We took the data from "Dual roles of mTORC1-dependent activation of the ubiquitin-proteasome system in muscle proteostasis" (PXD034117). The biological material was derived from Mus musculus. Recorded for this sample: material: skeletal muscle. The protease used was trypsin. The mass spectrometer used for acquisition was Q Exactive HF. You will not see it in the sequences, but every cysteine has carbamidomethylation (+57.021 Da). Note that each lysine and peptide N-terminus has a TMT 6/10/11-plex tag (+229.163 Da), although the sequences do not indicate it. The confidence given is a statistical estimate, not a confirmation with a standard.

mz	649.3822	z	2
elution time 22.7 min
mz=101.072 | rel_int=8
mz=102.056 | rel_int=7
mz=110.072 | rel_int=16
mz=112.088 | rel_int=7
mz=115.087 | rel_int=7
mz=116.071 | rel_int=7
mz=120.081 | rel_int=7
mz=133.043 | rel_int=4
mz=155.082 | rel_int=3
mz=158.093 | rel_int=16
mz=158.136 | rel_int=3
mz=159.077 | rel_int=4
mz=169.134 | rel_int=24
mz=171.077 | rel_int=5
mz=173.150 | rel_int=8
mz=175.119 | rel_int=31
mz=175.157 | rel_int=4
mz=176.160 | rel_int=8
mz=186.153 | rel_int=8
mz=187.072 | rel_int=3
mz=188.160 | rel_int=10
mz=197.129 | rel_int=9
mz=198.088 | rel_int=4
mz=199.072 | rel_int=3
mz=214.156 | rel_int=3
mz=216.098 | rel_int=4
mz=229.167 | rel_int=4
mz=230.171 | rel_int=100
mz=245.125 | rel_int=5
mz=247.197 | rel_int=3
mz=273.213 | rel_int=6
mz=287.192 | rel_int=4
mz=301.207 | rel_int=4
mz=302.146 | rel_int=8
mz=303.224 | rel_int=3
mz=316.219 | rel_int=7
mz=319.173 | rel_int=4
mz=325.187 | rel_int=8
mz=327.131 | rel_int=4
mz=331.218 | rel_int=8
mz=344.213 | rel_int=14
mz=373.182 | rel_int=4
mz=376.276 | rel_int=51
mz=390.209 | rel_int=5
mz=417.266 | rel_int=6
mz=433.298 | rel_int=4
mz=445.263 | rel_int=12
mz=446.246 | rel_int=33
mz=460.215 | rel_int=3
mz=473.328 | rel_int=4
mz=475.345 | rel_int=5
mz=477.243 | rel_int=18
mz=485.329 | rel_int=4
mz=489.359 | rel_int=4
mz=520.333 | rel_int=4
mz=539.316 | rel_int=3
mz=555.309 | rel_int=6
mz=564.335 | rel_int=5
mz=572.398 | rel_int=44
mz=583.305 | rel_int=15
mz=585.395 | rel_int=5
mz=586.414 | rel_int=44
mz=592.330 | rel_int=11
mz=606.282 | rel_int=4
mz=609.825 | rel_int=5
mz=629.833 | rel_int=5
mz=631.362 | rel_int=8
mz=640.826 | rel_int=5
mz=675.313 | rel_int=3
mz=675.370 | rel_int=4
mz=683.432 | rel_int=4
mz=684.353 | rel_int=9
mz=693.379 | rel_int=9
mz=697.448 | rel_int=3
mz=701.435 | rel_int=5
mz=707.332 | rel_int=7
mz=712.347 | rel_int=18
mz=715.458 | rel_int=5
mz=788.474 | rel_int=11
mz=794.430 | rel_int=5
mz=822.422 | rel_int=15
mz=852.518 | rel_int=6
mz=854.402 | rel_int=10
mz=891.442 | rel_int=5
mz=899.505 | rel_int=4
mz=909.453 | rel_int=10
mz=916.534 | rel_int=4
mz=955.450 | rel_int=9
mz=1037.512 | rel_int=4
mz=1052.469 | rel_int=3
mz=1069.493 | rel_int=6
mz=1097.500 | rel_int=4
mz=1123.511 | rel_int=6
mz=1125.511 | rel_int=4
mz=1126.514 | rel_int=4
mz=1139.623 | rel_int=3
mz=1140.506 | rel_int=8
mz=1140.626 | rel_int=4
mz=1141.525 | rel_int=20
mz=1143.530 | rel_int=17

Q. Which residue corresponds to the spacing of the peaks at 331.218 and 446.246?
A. Difference 115.028, in line with aspartate (D) (residue mass 115.027).

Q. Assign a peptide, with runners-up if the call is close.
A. TDHEPLK, 99%

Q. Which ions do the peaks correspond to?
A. 102.056 immonium E, 110.072 immonium H, 230.171 whole tag, 303.224 a1, 331.218 b1, 376.276 y1, 446.246 b2, 489.359 y2, 555.309 a3, 583.305 b3, 586.414 y3, 684.353 a4, 697.448 y4-H2O, 712.347 b4, 715.458 y4, 852.518 y5
Probably co-isolated: NTFTESAGSR [z=2] - 175.119 y1, 319.173 y3, 390.209 y4, 445.263 b2, 477.243 y5, 592.330 b3, 606.282 y6, 693.379 b4, 707.332 y7, 822.422 b5, 854.402 y8, 909.453 b6, 955.450 y9, 1037.512 b8